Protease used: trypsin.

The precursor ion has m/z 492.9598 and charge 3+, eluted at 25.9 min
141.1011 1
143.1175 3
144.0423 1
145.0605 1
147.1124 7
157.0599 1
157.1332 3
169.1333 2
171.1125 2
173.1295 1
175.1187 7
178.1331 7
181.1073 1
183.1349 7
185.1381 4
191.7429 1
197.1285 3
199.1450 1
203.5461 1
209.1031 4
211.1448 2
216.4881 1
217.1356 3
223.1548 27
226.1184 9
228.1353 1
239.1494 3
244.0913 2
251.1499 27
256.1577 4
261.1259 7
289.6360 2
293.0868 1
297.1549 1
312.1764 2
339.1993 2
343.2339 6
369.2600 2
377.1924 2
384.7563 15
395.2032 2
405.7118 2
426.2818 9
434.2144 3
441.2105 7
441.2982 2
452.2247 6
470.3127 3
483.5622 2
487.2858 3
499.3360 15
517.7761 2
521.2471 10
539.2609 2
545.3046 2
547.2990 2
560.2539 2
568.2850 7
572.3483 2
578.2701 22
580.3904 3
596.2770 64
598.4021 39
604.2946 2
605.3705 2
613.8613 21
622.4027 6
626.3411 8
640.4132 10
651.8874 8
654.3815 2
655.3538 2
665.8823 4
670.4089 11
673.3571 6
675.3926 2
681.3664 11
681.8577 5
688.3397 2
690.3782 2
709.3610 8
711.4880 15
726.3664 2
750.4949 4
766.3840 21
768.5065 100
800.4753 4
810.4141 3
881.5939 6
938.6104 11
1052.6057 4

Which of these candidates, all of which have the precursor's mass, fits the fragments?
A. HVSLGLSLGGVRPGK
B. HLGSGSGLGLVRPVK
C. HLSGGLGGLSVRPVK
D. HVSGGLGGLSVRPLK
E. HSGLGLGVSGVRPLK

HLGSGSGLGLVRPVK, candidate B.

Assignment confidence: near certain
Peak identities: 143.1175 internal LG-CO, 145.0605 internal GS, 147.1124 y1, 169.1333 internal PV-CO, 171.1125 internal LG, 197.1285 internal PV, 223.1548 a2, 228.1353 internal GLG, 251.1499 b2, 261.1259 b6-H2O 2+, 289.6360 b7-H2O 2+, 343.2339 y3, 369.2600 internal LVR, 377.1924 b4-H2O, 384.7563 y7 2+, 395.2032 b4, 426.2818 internal GLVR, 434.2144 b5-H2O, 441.2982 y8 2+, 452.2247 b5, 487.2858 prec-NH3 3+, 499.3360 y4, 521.2471 b6-H2O, 539.2609 b6, 568.2850 a7, 578.2701 b7-H2O, 596.2770 b7, 598.4021 y5, 613.8613 y13 2+, 665.8823 b14 2+, 670.4089 y14 2+, 681.3664 a8, 709.3610 b8, 711.4880 y6, 766.3840 b9, 768.5065 y7, 881.5939 y8, 938.6104 y9